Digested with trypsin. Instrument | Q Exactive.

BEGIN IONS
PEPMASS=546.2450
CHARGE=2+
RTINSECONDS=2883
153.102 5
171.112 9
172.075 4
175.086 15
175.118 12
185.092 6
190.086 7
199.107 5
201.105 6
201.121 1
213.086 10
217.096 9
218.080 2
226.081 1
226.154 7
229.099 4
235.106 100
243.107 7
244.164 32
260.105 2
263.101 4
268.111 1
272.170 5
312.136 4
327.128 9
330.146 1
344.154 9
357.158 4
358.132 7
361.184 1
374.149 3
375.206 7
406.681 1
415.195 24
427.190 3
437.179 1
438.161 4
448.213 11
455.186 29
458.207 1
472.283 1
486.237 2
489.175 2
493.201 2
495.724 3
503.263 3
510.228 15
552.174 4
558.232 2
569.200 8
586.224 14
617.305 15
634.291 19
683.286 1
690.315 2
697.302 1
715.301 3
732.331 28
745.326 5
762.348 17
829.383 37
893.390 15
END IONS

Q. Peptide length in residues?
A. Residues: 9.

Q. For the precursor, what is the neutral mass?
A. 1090.475 Da, found by subtracting 1.00728 from the m/z and multiplying the difference by 2.

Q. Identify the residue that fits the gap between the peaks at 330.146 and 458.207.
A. The difference is 128.061, which corresponds to glutamine (Q), residue mass 128.059.

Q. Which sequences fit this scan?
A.
#1 TPMQWSADR - 0.90

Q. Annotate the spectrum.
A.
a(2): 171.11
y(1): 175.12
b(2): 199.11
b(3)-H2O: 312.14
b(3): 330.15
y(3)-NH3: 344.15
y(3): 361.18
y(4): 448.21
b(4): 458.21
y(8)²⁺: 495.72
y(5): 634.29
y(6)-NH3: 745.33
y(6): 762.35
y(7): 893.39

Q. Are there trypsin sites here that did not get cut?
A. No, none.

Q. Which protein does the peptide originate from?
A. maltose alpha-D-glucosyltransferase (treS, A0A0K2GH45, Nitrospira moscoviensis), residues 395 to 403.

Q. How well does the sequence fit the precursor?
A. From the calculated m/z, 546.2506, an error of -10.2 ppm follows.

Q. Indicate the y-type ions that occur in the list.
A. y1, y3, y4, y5, y6, y7 and y8.